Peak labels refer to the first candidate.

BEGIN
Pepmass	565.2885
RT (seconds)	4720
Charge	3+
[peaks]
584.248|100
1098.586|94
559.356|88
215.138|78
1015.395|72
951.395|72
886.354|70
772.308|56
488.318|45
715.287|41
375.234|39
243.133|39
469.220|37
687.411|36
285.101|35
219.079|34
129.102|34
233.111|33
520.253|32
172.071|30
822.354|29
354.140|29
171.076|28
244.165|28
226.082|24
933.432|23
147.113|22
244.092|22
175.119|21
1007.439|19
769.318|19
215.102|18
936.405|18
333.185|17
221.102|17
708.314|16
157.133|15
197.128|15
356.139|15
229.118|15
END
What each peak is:
1098.586	y10
559.356	y5
215.138	a2
488.318	y4
375.234	y3
243.133	b2
687.411	y6
354.140	SEH internal
175.119	y1
1007.439	b9
936.405	b8
Best candidate: LESEHPDQAQAILSR
Match probability: 99%
Other contenders: none
Modifications: none
Elemental formula: C71H116N22O26
Matched intensity: 34%
Backbone bonds with an ion: 8 of 14
Precursor neutral mass: 1692.844 Da
Order taken from the database: L1-E2, S3-H5, P6-Q8, L13-S14

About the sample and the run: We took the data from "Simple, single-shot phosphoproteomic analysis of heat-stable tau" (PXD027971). The study's record names Macaca mulatta and Rattus norvegicus. The sample: material: dorsolateral prefrontal cortex; time: 19.5 years of age; age group: aged, low tau phosphorylation; extract: heat-stable fraction, total lysate (unenriched). Digestion was done with trypsin. The mass spectrometer was Q Exactive.